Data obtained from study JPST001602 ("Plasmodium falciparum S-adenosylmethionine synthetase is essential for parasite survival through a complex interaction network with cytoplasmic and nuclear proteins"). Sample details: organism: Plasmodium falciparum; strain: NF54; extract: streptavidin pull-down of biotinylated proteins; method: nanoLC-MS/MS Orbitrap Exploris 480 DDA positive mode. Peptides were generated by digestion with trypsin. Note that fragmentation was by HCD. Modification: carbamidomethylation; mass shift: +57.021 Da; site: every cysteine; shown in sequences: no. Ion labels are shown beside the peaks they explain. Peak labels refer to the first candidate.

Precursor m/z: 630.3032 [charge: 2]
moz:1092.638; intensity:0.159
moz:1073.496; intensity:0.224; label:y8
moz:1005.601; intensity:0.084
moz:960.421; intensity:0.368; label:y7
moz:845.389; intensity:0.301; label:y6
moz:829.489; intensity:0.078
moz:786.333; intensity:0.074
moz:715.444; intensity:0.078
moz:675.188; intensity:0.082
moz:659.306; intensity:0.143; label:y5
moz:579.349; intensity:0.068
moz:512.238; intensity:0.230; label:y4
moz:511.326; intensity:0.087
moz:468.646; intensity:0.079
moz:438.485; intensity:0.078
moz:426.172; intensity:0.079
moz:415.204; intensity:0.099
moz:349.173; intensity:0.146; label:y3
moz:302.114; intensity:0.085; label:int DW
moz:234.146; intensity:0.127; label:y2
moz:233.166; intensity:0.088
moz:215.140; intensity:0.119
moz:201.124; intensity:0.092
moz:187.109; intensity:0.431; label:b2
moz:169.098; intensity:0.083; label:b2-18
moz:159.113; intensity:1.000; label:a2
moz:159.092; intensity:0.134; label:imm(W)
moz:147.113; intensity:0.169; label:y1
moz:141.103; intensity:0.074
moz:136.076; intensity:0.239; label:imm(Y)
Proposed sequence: SVIDWFYDSK, probability 99%
Modifications: none
Molecular formula: C60H82N12O18
Explained intensity: 72%
Bonds covered: 8 of 9
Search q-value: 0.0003
Observed mass: 1258.592 Da
Order not fixed by the main ion series: S1-V2